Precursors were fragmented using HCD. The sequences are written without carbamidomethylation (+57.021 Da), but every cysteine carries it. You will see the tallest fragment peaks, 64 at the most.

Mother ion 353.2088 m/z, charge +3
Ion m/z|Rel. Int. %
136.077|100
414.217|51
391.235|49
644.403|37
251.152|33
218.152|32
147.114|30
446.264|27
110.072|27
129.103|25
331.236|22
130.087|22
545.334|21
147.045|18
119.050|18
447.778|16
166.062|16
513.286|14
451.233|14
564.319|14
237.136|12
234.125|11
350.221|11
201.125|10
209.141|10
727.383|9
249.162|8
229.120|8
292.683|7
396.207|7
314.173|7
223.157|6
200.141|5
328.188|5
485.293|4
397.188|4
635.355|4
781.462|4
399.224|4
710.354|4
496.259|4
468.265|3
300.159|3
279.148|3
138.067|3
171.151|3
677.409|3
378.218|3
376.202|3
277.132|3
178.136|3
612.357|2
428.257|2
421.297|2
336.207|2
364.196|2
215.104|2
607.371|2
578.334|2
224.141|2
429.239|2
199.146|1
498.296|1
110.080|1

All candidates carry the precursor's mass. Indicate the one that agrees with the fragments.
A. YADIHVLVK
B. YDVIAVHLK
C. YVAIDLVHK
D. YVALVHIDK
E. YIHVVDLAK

E (YIHVVDLAK). Per candidate, the matched b and y ions number 2 for A, 2 for B, 2 for C, 2 for D and 14 for E.

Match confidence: near certain, 99%
Assignments: 110.072 H immonium, 129.103 y1-H2O, 130.087 y1-NH3, 136.077 Y immonium, 147.114 y1, 171.151 VV-CO internal, 199.146 VV internal, 200.141 y2-H2O, 201.125 y2-NH3, 209.141 HV-CO internal, 215.104 VD internal, 218.152 y2, 223.157 IH-CO internal, 229.120 DL internal, 237.136 HV internal, 249.162 a2, 251.152 IH internal, 300.159 DLA internal, 314.173 VVD internal, 328.188 VDL internal, 331.236 y3, 336.207 HVV internal, 350.221 IHV internal, 364.196 b6^2, 391.235 y7^2, 396.207 b3-H2O, 399.224 VDLA internal, 414.217 b3, 428.257 y4-H2O, 429.239 y4-NH3, 446.264 y4, 447.778 y8^2, 451.233 HVVD internal, 485.293 a4, 513.286 b4, 545.334 y5, 612.357 b5, 644.403 y6, 727.383 b6, 781.462 y7